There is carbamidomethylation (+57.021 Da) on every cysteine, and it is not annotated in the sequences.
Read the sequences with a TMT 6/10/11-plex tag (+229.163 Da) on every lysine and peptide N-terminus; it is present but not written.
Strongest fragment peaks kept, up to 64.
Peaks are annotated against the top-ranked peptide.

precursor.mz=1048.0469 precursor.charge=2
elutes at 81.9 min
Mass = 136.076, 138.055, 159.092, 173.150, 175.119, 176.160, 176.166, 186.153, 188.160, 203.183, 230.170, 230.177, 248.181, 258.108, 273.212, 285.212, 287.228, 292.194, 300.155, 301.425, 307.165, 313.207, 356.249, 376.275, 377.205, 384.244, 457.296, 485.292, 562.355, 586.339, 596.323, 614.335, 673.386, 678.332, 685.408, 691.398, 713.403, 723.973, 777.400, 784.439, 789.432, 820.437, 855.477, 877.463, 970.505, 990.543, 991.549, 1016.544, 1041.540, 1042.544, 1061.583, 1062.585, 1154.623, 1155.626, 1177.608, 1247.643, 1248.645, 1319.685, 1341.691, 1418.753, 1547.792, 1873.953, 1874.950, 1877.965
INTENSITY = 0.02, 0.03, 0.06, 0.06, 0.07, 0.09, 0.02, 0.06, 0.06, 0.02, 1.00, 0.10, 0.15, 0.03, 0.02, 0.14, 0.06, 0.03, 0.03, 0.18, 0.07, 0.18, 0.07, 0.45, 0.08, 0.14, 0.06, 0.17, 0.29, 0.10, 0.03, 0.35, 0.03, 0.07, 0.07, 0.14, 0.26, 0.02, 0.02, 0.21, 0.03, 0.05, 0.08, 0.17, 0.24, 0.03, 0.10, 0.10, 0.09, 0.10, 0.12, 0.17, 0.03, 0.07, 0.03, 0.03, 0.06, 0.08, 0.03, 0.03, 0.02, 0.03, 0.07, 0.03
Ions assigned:
- 376.275: y1
- 562.355: y2
- 691.398: y3
- 820.437: y4
- 877.463: y5
- 990.543: y6
- 1061.583: y7
- 1247.643: y9
- 377.205: b1
- 678.332: b4
- 777.400: b5
- 673.386: y3-H2O
- 384.244: b2-CH4SO
- 485.292: b3-CH4SO
- 614.335: b4-CH4SO
- 713.403: b5-CH4SO
- 784.439: b6-CH4SO
- 855.477: b7-CH4SO
- 970.505: b8-CH4SO
- 1041.540: b9-CH4SO
- 1154.623: b10-CH4SO
- 258.108: internal AAD
- 300.155: internal EVA
- 159.092: W immonium
- 230.170: cleaved tag
- 1042.544: b9-CH4SO isotope
Ranked matches:
1) M(ox)ATEVAADALGEEWK | 99%
Molecular formula: C86[13C]8H149N19[15N]2O30S
Precursor error: +4.0 ppm
Share of listed intensity explained: 63%
Protein's organism: Mus musculus
Precursor neutral mass: 2094.079 Da
Residues the ladder does not order: A2-E4, A7-D8

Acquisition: The sample comes from Mus musculus. Experimental condition: run type: fraction series; material: hippocampus; time: 12 months of age; extract: RIPA-insoluble fraction (8 M urea, 2% SDS); tmt mix: wild type and N40K transgenic; fraction: 30. Protease: trypsin. Fragment spectra were generated by HCD and measured on Q Exactive HF.